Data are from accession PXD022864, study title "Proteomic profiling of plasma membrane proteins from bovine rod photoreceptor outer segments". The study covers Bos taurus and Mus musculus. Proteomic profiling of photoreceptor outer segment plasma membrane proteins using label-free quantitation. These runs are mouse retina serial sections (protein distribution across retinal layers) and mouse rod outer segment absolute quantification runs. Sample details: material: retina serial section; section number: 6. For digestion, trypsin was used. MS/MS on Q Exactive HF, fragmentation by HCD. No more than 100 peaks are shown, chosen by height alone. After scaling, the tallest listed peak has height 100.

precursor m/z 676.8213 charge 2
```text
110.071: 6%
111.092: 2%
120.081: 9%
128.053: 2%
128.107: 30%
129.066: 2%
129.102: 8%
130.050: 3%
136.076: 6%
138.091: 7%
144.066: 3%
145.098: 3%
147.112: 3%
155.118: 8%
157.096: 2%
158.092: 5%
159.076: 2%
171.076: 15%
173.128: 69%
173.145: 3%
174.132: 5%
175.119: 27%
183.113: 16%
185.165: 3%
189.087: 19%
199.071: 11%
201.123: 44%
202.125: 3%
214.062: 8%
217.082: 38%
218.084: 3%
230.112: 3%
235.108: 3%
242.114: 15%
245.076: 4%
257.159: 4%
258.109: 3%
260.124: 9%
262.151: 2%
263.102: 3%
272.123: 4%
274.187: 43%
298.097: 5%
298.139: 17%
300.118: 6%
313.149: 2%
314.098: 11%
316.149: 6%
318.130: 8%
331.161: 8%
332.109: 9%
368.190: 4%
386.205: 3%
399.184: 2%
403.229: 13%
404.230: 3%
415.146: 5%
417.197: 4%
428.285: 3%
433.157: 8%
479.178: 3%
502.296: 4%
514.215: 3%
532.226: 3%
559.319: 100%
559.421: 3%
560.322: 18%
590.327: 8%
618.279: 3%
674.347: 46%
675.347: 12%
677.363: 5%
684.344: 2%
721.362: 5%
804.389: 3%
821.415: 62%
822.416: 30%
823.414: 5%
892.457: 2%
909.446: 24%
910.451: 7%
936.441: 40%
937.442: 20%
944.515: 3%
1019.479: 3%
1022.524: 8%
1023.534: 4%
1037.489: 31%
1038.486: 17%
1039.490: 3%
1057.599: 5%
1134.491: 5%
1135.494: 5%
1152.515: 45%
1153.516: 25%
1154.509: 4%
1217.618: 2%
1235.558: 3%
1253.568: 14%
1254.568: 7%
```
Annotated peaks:
  175.12 y1 +R
  274.19 y2 +V
  403.23 y3 +E
  502.30 y4 +V
  559.32 y5 +G
  674.35 y6 +D
  821.42 y7 +F
  936.44 y8 +D
  1037.49 y9 +T
  1152.52 y10 +D
  1253.57 y11 +T
  201.12 b2 +VT
  316.15 b3 +D
  417.20 b4 +T
  532.23 b5 +D
  158.09 y1-NH3
  257.16 y2-NH3
  386.21 y3-NH3
  804.39 y7-NH3
  1019.48 y9-H2O
  1135.49 y10-NH3
  1235.56 y11-H2O
  618.28 y11-H2O^2+
  183.11 b2-H2O
  298.14 b3-H2O
  399.18 b4-H2O
  514.22 b5-H2O
  173.13 a2
  129.10 int(GV-CO)
  157.10 int(GV)
  189.09 int(TD-CO)
  199.07 int(TD-H2O)
  217.08 int(TD)
  235.11 int(DF-CO)
  263.10 int(DF)
  272.12 int(DGV)
  300.12 int(TDT-H2O)
  314.10 int(DTD-H2O)
  318.13 int(TDT)
  332.11 int(DTD)
  433.16 int(TDTD)
  479.18 int(DTDF)
  120.08 Imm-F
  174.13 a2 isotope
  202.13 b2 isotope
  218.08 int(TD) isotope
  404.23 y3 isotope
  560.32 y5 isotope
  675.35 y6 isotope
  822.42 y7 isotope
  823.41 y7 2nd isotope
  937.44 y8 isotope
  1038.49 y9 isotope
  1039.49 y9 2nd isotope
  1153.52 y10 isotope
  1254.57 y11 isotope
Best candidate: VTDTDFDGVEVR
Chance of being right: 99%
Alternative assignments: nothing close
Modifications: none
Formula: C57H89N15O23
Mass error: +1.8 ppm
Matched intensity: 78%
Residues the ladder does not order: none